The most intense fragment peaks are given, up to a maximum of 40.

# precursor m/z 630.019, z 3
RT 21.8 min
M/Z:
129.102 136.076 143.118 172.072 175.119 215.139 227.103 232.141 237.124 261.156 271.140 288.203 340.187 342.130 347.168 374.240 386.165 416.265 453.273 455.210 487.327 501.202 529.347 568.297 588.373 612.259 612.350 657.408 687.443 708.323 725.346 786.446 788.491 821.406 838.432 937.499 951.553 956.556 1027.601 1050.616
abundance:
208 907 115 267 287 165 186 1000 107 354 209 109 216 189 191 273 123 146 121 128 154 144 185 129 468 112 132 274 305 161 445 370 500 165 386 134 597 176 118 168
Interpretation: NGVDPELLVYTVTLINK (confidence 99%)
Modifications: none
Molecular formula: C86H142N20O27
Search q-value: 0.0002
Peak identities: Y immonium = 136.076; y8 = 951.553; y7 = 788.491; y5 = 588.373; b7 = 725.346; b8 = 838.432; y2 = 261.156; y6 = 687.443; y3 = 374.240; b2 = 172.072; internal-PEL = 340.187; b3 = 271.140; y1-H2O = 129.102; internal-DPE = 342.130; internal-PE = 227.103; y9 = 1050.616; internal-TL = 215.139; b8-NH3 = 821.406; b7-NH3 = 708.323; y4 = 487.327; b9 = 937.499; internal-DPEL = 455.210; b4 = 386.165; internal-PELL = 453.273; b6 = 612.259

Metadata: Single run from the rat cardiomyoblast cell line H9c2, labelled GA. The sample: strain: H9c2. Proteolysis: trypsin. Ion dissociation was performed by HCD.